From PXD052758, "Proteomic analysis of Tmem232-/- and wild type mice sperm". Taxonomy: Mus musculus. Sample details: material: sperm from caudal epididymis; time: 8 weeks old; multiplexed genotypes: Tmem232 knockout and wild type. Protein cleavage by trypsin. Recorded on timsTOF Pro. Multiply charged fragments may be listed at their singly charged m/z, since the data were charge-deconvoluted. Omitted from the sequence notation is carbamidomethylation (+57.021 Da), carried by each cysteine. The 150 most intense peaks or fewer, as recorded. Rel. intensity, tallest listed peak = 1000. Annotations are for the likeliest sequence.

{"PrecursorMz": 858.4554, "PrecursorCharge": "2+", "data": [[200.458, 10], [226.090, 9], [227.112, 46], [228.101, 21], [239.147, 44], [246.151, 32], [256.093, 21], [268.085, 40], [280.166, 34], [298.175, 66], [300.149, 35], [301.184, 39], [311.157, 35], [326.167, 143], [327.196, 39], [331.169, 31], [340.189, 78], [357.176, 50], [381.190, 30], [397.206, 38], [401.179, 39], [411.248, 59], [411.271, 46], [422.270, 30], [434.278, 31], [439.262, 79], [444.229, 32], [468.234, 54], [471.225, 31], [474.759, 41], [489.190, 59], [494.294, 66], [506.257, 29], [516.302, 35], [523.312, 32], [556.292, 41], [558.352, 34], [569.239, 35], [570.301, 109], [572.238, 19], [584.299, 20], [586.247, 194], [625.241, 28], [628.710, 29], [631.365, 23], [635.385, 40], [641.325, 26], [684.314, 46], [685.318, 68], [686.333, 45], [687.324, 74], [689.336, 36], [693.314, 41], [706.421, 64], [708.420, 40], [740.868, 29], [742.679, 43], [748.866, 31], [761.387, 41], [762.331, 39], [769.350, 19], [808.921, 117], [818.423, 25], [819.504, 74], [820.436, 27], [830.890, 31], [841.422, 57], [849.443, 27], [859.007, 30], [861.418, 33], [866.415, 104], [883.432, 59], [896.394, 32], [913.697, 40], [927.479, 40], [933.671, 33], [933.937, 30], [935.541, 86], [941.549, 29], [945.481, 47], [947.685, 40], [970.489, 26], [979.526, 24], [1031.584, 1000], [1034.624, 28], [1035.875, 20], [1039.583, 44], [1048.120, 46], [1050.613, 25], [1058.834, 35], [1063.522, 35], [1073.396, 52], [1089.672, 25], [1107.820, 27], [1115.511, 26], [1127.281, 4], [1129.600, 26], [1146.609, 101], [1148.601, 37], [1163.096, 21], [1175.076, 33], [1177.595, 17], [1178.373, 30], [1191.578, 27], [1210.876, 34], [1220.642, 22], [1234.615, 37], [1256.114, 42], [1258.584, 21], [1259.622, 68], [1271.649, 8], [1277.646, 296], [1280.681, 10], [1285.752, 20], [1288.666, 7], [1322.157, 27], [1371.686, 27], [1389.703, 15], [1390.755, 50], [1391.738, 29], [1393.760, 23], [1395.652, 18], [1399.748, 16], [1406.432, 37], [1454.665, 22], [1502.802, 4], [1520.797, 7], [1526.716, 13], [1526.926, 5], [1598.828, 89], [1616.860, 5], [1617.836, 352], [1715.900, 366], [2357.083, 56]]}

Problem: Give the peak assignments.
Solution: y2 at 246.151; y5 at 635.385; y6 at 706.421; y7 at 819.504; y9 at 1031.584; y9^2+ at 516.302; y10 at 1146.609; y11 at 1277.646; y12 at 1390.755; y14 at 1616.860; y14^2+ at 808.921; b3 at 326.167; b4 at 439.262; b5 at 570.301; b6 at 685.318; y10-NH3 at 1129.600; y11-H2O at 1259.622; y14-H2O at 1598.828; b10-H2O at 1063.522; a3 at 298.175; p-H2O^2+ at 849.443; p at 1715.900; int PDLA at 397.206; int PEIM at 471.225

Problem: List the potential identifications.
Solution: VPEIMDPDLAYLIAR (secure)

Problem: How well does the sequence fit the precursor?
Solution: Calculation gives m/z 858.4555, hence an error of -0.1 ppm.

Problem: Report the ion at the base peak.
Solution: The ion at m/z 1031.584 is y9, corresponding to the last 9 residues (PDLAYLIAR), charge 1+.